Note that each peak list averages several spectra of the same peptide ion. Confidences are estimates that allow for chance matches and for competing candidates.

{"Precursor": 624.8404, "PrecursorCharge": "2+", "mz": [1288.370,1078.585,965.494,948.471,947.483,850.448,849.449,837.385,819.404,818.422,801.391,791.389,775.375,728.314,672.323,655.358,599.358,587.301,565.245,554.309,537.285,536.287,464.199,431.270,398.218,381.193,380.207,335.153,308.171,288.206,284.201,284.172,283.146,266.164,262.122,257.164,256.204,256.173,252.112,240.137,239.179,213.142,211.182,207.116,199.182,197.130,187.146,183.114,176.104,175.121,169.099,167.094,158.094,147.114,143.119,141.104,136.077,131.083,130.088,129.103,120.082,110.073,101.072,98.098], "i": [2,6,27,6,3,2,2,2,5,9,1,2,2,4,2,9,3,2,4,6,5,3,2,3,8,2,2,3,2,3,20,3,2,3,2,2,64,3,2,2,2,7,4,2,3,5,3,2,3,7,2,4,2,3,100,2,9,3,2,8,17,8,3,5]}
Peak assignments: 147.114 y1 +K | 284.172 y2 +H | 398.218 y3 +N | 554.309 y5 +GV | 655.358 y6 +T | 818.422 y7 +Y | 1078.585 y9 +LF | 284.201 b2 +(cam)-IL | 431.270 b3 +F | 129.103 y1-H2O | 130.088 y1-NH3 | 266.164 y2-H2O | 380.207 y3-H2O | 381.193 y3-NH3 | 537.285 y5-NH3 | 801.391 y7-NH3 | 143.119 a1 | 256.204 a2 | 252.112 NH internal | 110.073 immonium H | 120.082 immonium F | 136.077 immonium Y
Top hit: (cam)-ILFYTGVNHK
Reliability: 99%
Elemental formula: C59H89N15O15
Matched intensity: 66%
Backbone bonds with an ion: 8 of 9

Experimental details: Sampled organism(s): Escherichia coli. Precursors were fragmented using HCD.